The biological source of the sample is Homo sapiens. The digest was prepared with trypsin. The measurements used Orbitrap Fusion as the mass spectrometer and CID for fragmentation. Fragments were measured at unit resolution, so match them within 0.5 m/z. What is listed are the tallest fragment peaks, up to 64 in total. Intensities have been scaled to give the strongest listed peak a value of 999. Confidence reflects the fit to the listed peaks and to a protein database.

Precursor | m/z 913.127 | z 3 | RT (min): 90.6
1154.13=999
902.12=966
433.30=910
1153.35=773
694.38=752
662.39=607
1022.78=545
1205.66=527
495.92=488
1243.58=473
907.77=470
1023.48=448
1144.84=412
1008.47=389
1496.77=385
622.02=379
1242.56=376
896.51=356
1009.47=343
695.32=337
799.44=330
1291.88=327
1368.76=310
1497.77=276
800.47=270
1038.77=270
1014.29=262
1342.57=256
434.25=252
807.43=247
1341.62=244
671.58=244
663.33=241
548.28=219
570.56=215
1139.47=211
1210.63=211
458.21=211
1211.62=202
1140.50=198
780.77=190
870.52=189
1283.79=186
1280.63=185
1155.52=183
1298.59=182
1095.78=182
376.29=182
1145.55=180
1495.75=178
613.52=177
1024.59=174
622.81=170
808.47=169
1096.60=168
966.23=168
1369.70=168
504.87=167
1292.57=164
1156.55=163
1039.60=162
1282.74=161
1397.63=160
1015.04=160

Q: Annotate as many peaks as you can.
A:
| m/z | ion |
|---|---|
| 433.30 | y2 |
| 1153.35 | b20^2+ |
| 694.38 | b4 |
| 662.39 | y4 |
| 1022.78 | y18^2+ |
| 1008.47 | b8 |
| 622.02 | y9^2+ |
| 1242.56 | y9 |
| 695.32 | b4 M+1 |
| 799.44 | y5 |
| 1038.77 | b18^2+ |
| 1342.57 | y10 M+1 |
| 434.25 | y2 M+1 |
| 807.43 | b5 |
| 1341.62 | y10 |
| 671.58 | y10^2+ |
| 663.33 | y4 M+1 |
| 548.28 | y3 |
| 1139.47 | b9 |
| 1210.63 | b10 |
| 1211.62 | b10 M+1 |
| 1155.52 | y8 |
| 1095.78 | b19^2+ |
| 376.29 | y1 |
| 1495.75 | b13 |
| 966.23 | y17^2+ |
| 1156.55 | y8 M+1 |

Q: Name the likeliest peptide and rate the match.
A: [TMT6plex]-VSYDLGSGMASVVSNQNHNDGK[TMT6plex], 0.99

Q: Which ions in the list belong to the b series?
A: b4, b5, b8, b9, b10, b13, b18, b19 and b20.